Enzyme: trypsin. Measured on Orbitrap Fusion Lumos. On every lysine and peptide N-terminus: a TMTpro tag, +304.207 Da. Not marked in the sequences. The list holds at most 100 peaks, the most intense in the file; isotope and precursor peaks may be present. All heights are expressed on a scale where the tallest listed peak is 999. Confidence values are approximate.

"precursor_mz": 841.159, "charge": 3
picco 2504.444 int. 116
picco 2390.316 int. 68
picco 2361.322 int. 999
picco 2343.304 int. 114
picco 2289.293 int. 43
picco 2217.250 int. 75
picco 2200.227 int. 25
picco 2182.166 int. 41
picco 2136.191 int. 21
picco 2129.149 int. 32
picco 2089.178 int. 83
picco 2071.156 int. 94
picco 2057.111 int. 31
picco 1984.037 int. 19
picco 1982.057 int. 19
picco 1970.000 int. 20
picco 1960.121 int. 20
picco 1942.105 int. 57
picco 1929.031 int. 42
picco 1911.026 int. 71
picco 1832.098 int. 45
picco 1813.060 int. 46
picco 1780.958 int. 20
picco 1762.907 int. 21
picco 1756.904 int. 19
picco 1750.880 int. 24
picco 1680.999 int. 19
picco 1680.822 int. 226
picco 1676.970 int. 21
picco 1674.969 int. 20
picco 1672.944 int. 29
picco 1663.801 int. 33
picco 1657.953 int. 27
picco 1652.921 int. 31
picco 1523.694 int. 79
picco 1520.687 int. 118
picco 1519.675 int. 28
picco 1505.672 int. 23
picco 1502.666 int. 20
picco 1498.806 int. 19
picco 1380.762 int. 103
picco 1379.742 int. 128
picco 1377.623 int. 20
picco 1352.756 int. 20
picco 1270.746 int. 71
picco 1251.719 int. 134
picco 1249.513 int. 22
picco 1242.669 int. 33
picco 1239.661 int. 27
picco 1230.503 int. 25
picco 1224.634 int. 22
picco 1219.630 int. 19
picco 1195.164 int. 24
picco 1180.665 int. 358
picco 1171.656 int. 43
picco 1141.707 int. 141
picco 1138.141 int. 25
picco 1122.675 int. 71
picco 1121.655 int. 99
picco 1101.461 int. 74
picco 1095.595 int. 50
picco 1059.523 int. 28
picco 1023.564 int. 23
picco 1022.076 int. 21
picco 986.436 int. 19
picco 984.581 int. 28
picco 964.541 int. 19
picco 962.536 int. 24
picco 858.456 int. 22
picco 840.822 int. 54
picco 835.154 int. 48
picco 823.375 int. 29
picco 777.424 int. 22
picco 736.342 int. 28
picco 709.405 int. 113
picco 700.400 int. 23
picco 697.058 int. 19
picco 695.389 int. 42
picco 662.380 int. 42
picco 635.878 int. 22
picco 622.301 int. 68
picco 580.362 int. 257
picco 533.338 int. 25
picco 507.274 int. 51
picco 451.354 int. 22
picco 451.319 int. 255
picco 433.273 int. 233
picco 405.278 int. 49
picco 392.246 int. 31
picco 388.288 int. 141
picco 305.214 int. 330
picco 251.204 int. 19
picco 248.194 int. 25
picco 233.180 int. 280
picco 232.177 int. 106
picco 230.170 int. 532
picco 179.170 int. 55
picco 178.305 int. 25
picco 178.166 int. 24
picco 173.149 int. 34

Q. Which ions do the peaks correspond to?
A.
- tag ion, 305.214
- a1, 405.278
- b1, 433.273
- y1, 451.319
- a2, 533.338
- y2, 580.362
- y5++, 635.878
- a3, 662.380
- y6++, 700.400
- y3, 709.405
- p-H2O+++, 835.154
- b4, 1122.675
- y4, 1141.707
- b5, 1251.719
- y5, 1270.746
- b7, 1813.060
- y7, 1832.098
- b8, 1942.105
- b9, 2071.156
- y9, 2089.178

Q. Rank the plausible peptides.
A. QQEKEEKEEK
Match confidence: 99%

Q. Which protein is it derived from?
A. Proteasome activator complex subunit 1 (Psme1, P97371), residues 80 to 89.

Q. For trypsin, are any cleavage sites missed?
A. Cleavage did not occur after K4 and K7; the total is 2.

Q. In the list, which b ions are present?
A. b1, b4, b5, b7, b8 and b9.